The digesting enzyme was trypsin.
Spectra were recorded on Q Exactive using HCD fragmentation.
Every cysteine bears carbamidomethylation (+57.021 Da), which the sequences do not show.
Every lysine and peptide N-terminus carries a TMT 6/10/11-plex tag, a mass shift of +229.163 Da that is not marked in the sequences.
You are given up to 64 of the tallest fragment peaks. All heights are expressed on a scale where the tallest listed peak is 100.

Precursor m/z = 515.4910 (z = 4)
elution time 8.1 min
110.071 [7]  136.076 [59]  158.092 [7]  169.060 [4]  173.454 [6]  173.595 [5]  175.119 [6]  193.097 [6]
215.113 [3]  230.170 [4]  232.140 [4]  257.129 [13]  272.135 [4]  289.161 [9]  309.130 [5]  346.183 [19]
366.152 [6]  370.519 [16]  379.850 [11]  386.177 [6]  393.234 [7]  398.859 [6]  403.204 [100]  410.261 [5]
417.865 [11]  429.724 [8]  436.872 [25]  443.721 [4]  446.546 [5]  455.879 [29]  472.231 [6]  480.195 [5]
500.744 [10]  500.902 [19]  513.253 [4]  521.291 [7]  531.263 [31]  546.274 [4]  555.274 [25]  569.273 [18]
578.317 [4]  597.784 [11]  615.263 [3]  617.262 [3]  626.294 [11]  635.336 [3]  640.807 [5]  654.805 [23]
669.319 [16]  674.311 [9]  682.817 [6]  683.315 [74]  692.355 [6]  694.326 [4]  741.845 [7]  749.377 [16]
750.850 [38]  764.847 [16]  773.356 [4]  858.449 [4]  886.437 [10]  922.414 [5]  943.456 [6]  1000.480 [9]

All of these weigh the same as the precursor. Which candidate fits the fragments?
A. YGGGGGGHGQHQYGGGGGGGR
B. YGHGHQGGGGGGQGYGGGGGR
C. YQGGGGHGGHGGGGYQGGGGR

YQGGGGHGGHGGGGYQGGGGR, choice C.

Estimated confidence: 0.99
Assigned peaks:
y1 +R: 175.12
y2 +G: 232.14
y3 +G: 289.16
y4 +G: 346.18
y4++: 173.60
y5 +G: 403.20
y6 +Q: 531.26
y7 +Y: 694.33
y11: 922.41
b1 +Y: 393.23
b2 +Q: 521.29
b3 +G: 578.32
b4 +G: 635.34
b5 +G: 692.36
b6 +G: 749.38
b7 +H: 886.44
b7++: 443.72
b8 +G: 943.46
b8++: 472.23
b9 +G: 1000.48
b9++: 500.74
b10++ +H: 569.27
b10+++: 379.85
b11++ +G: 597.78
b11+++: 398.86
b12++ +G: 626.29
b12+++: 417.87
b13++ +G: 654.81
b13+++: 436.87
b14++ +G: 683.32
b14+++: 455.88
b15++ +Y: 764.85
y1-NH3: 158.09
y2-NH3: 215.11
y3-NH3: 272.14
y5-NH3: 386.18
b14-H2O++: 674.31
GGGH internal: 309.13
imm H: 110.07
imm Y: 136.08
whole tag: 230.17